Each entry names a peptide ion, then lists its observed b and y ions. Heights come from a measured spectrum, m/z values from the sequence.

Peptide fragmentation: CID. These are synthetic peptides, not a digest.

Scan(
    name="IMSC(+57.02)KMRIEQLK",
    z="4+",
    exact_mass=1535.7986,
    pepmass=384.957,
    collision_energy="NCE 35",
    peak_list=[(147.11,1,"y1+"),(194.63,1,"y3++"),(245.13,3,"b2+"),(259.15,1,"y4++"),(260.20,1,"y2+"),(303.15,1,"b7+++"),(306.51,1,"y7+++"),(310.65,1,"b5++"),(332.16,1,"b3+"),(349.21,1,"y8+++"),(376.17,2,"b6++"),(383.86,1,"b9+++"),(388.26,1,"y3+"),(393.75,1,"y6++"),(402.55,1,"y9+++"),(426.54,1,"b10+++"),(431.57,100,"y10+++"),(454.22,1,"b7++"),(459.27,3,"y7++"),(492.19,1,"b4+"),(510.76,1,"b8++"),(517.30,1,"y4+"),(523.31,3,"y8++"),(575.28,1,"b9++"),(603.33,1,"y9++"),(620.29,1,"b5+"),(630.38,1,"y5+"),(639.31,3,"b10++"),(646.84,5,"y10++"),(712.36,1,"y11++"),(786.48,1,"y6+"),(907.43,1,"b7+"),(1020.52,1,"b8+")]
)

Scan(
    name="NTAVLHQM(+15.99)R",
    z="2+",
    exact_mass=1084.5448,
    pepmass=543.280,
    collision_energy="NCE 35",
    peak_list=[(175.12,33,"y1+"),(216.10,18,"b2+"),(287.14,54,"b3+"),(294.14,3,"y4++"),(322.15,18,"y2+"),(350.68,14,"y5++"),(386.20,39,"b4+"),(400.22,33,"y6++"),(435.73,35,"y7++"),(450.21,40,"y3+"),(456.22,14,"b8++"),(486.26,25,"y8++"),(499.29,59,"b5+"),(587.27,75,"y4+"),(636.35,41,"b6+"),(700.36,100,"y5+"),(764.40,8,"b7+"),(799.42,60,"y6+"),(870.46,8,"y7+"),(911.44,24,"b8+")]
)

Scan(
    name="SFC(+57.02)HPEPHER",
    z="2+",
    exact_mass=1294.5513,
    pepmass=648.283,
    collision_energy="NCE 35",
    peak_list=[(235.11,2,"b2+"),(304.16,1,"y2+"),(334.16,1,"y5++"),(379.65,1,"b6++"),(382.69,2,"y6++"),(395.14,4,"b3+"),(428.18,1,"b7++"),(441.22,8,"y3+"),(451.22,11,"y7++"),(496.71,1,"b8++"),(531.23,15,"y8++"),(532.20,27,"b4+"),(538.27,33,"y4+"),(561.23,1,"b9++"),(604.77,3,"y9++"),(629.25,2,"b5+"),(667.32,4,"y5+"),(758.29,18,"b6+"),(764.37,100,"y6+"),(855.35,1,"b7+"),(901.43,15,"y7+"),(992.40,2,"b8+"),(1061.46,2,"y8+"),(1121.45,5,"b9+")]
)

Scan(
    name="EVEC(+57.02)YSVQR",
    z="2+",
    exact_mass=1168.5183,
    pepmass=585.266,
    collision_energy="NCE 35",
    peak_list=[(175.12,6,"y1+"),(229.12,5,"b2+"),(245.14,1,"y4++"),(303.18,42,"y2+"),(358.16,4,"b3+"),(402.25,28,"y3+"),(406.69,23,"y6++"),(471.21,38,"y7++"),(489.28,100,"y4+"),(518.19,3,"b4+"),(520.75,2,"y8++"),(652.34,64,"y5+"),(681.25,7,"b5+"),(768.29,3,"b6+"),(812.37,38,"y6+"),(867.36,4,"b7+"),(941.41,32,"y7+"),(995.41,5,"b8+"),(1040.48,1,"y8+")]
)

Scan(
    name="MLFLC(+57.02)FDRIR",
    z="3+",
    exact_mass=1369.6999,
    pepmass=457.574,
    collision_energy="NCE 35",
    peak_list=[(175.12,1,"y1+"),(222.66,1,"y3++"),(245.13,7,"b2+"),(280.17,1,"y4++"),(288.20,1,"y2+"),(353.70,1,"y5++"),(392.20,1,"b3+"),(433.72,2,"y6++"),(444.30,1,"y3+"),(490.26,5,"y7++"),(505.28,1,"b4+"),(542.26,1,"b8++"),(563.79,100,"y8++"),(598.80,1,"b9++"),(620.34,26,"y9++"),(665.31,1,"b5+"),(706.40,1,"y5+"),(812.38,1,"b6+"),(866.43,1,"y6+"),(927.41,1,"b7+"),(1083.51,1,"b8+")]
)

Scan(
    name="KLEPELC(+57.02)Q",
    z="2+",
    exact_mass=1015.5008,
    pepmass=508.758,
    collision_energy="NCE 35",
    peak_list=[(147.08,7,"y1+"),(242.19,4,"b2+"),(299.17,4,"b5++"),(307.11,23,"y2+"),(355.71,1,"b6++"),(371.23,77,"b3+"),(420.19,7,"y3+"),(435.72,8,"b7++"),(468.28,3,"b4+"),(549.23,1,"y4+"),(597.32,10,"b5+"),(646.29,100,"y5+"),(710.41,38,"b6+"),(775.33,7,"y6+"),(870.44,69,"b7+"),(888.41,3,"y7+")]
)

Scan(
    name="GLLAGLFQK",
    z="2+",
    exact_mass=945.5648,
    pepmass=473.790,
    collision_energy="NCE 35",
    peak_list=[(147.11,4,"y1+"),(171.11,13,"b2+"),(275.17,4,"y2+"),(284.20,42,"b3+"),(332.19,1,"y6++"),(355.23,57,"b4+"),(388.74,73,"y7++"),(412.26,8,"b5+"),(422.24,21,"y3+"),(445.28,2,"y8++"),(525.34,21,"b6+"),(535.32,9,"y4+"),(592.35,100,"y5+"),(663.38,73,"y6+"),(672.41,7,"b7+"),(776.47,50,"y7+"),(800.47,22,"b8+"),(889.55,1,"y8+")]
)

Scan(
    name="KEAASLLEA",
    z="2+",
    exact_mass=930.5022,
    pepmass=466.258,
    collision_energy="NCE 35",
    peak_list=[(200.61,1,"b4++"),(219.10,11,"y2+"),(244.13,1,"b5++"),(258.14,1,"b2+"),(300.67,1,"b6++"),(329.18,3,"b3+"),(332.18,6,"y3+"),(357.21,20,"b7++"),(400.22,11,"b4+"),(421.73,100,"b8++"),(445.27,5,"y4+"),(487.25,7,"b5+"),(532.30,5,"y5+"),(600.34,21,"b6+"),(603.33,1,"y6+"),(674.37,1,"y7+"),(713.42,51,"b7+"),(803.41,1,"y8+"),(842.46,19,"b8+")]
)

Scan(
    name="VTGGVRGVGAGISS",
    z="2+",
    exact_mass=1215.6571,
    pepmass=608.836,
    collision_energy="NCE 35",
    peak_list=[(193.08,14,"y2+"),(201.12,4,"b2+"),(258.14,3,"b3+"),(306.17,2,"y3+"),(314.18,1,"b7++"),(315.17,3,"b4+"),(363.19,6,"y4+"),(392.23,1,"b9++"),(402.22,1,"y9++"),(414.23,6,"b5+"),(434.22,6,"y5+"),(456.26,17,"b11++"),(480.27,1,"y11++"),(491.25,48,"y6+"),(508.78,19,"y12++"),(512.80,98,"b12++"),(556.31,100,"b13++"),(559.30,10,"y13++"),(570.34,15,"b6+"),(627.36,6,"b7+"),(647.34,9,"y8+"),(726.43,75,"b8+"),(783.45,15,"b9+"),(803.44,20,"y9+"),(854.48,36,"b10+"),(902.51,2,"y10+"),(911.51,33,"b11+"),(959.53,3,"y11+"),(1016.55,18,"y12+"),(1024.59,81,"b12+"),(1111.62,1,"b13+"),(1117.60,2,"y13+")]
)

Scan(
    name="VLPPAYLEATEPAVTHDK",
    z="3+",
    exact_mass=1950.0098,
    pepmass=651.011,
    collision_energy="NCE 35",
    peak_list=[(200.10,1,"y3++"),(213.16,3,"b2+"),(262.14,1,"y2+"),(300.16,1,"y5++"),(310.21,1,"b3+"),(384.21,1,"y7++"),(399.20,1,"y3+"),(407.27,1,"b4+"),(478.30,1,"b5+"),(499.25,1,"y9++"),(500.25,1,"y4+"),(599.29,1,"y11++"),(599.31,1,"y5+"),(641.37,8,"b6+"),(655.83,1,"y12++"),(670.35,1,"y6+"),(737.36,1,"y13++"),(754.45,1,"b7+"),(767.40,1,"y7+"),(772.88,1,"y14++"),(821.41,4,"y15++"),(845.45,1,"b16++"),(869.94,100,"y16++"),(883.49,1,"b8+"),(896.45,1,"y8+"),(926.48,1,"y17++"),(954.53,1,"b9+"),(997.49,1,"y9+"),(1055.58,1,"b10+"),(1068.53,1,"y10+"),(1184.62,1,"b11+")]
)

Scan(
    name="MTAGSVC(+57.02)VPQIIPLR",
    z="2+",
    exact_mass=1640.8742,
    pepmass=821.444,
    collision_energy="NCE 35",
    peak_list=[(288.20,1,"y2+"),(304.13,1,"b3+"),(361.15,1,"b4+"),(385.26,62,"y3+"),(418.77,1,"y7++"),(448.19,1,"b5+"),(468.31,1,"y8++"),(498.34,27,"y4+"),(547.25,4,"b6+"),(548.32,1,"y9++"),(611.42,3,"y5+"),(641.37,1,"y11++"),(669.88,2,"y12++"),(705.40,10,"y13++"),(707.29,3,"b7+"),(739.48,3,"y6+"),(755.92,2,"y14++"),(806.35,19,"b8+"),(836.54,100,"y7+"),(903.41,1,"b9+"),(935.60,15,"y8+"),(1031.46,2,"b10+"),(1095.63,50,"y9+"),(1144.55,17,"b11+"),(1194.70,13,"y10+"),(1257.63,48,"b12+"),(1281.73,4,"y11+"),(1338.76,3,"y12+"),(1354.69,1,"b13+"),(1409.79,1,"y13+"),(1467.77,3,"b14+"),(1510.84,1,"y14+")]
)

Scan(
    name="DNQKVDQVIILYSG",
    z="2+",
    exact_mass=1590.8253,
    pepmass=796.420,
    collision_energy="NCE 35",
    peak_list=[(230.08,1,"b2+"),(326.13,16,"y3+"),(358.14,1,"b3+"),(439.22,15,"y4+"),(464.23,1,"b8++"),(486.23,4,"b4+"),(520.77,7,"b9++"),(552.30,23,"y5+"),(577.31,46,"b10++"),(585.30,6,"b5+"),(633.86,83,"b11++"),(665.39,19,"y6+"),(700.33,5,"b6+"),(715.39,100,"b12++"),(738.91,3,"y13++"),(758.90,99,"b13++"),(764.46,7,"y7+"),(828.38,5,"b7+"),(892.51,3,"y8+"),(927.45,22,"b8+"),(1007.54,2,"y9+"),(1040.54,44,"b9+"),(1106.61,1,"y10+"),(1153.62,52,"b10+"),(1234.70,1,"y11+"),(1266.71,30,"b11+"),(1362.76,1,"y12+"),(1429.77,1,"b12+")]
)